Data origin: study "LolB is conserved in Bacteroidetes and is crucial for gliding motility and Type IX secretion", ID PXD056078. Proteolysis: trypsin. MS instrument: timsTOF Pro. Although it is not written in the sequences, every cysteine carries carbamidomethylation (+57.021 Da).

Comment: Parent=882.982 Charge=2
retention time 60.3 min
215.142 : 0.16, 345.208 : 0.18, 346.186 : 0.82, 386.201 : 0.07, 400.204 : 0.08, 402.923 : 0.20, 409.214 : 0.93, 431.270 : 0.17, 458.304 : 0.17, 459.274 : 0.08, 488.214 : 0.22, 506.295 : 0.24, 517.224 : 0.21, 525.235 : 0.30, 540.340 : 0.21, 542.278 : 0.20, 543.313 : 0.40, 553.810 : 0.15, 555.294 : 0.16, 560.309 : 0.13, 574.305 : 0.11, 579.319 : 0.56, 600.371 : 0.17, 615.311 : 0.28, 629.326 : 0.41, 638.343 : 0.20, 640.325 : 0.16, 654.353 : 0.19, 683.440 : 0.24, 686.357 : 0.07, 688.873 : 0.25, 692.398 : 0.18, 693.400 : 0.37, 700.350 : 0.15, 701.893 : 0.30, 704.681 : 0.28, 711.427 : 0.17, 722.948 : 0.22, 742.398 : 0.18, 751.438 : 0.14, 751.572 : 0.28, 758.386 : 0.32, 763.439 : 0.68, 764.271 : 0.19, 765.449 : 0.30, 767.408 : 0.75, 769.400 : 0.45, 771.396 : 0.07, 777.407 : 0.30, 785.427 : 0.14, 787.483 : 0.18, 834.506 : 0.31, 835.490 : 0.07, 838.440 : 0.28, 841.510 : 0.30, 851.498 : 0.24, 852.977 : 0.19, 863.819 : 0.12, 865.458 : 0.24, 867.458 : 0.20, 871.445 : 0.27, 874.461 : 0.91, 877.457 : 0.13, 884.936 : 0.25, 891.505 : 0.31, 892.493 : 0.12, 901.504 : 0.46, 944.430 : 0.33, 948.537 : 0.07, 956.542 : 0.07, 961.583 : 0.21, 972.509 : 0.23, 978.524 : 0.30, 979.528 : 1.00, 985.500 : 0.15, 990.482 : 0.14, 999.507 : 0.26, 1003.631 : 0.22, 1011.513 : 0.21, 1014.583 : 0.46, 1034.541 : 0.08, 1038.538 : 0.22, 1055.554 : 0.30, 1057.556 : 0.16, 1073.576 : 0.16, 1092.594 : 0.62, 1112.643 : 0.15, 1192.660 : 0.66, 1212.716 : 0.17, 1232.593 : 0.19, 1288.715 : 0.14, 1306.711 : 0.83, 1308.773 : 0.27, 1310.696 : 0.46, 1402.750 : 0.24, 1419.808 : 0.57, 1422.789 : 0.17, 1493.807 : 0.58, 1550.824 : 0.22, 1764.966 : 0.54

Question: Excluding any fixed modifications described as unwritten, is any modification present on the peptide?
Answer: None to report.

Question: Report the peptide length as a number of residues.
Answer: The peptide is 16 residues long.

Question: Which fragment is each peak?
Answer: 215.142 b2; 346.186 b3; 409.214 y3; 431.270 a4; 459.274 b4; 555.294 b5-H2O; 579.319 y5; 692.398 y6; 701.893 y13-NH3²⁺; 763.439 y7; 767.408 y14-NH3²⁺; 874.461 b8; 891.505 y8; 978.524 y9; 985.500 b9-NH3; 1055.554 b10-H2O; 1073.576 b10; 1192.660 y11; 1288.715 y12-H2O; 1306.711 y12; 1402.750 y13-NH3; 1419.808 y13; 1550.824 y14; 1764.966 parent

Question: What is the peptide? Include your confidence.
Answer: TLMINTLSQALGLDFK (confidence 0.99)

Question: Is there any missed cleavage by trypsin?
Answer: Zero missed sites.

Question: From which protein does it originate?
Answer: AAA family ATPase (BKM63_10895, A0A1J7CKL6), residues 56 to 71 (other genes whose proteins hold it: 1).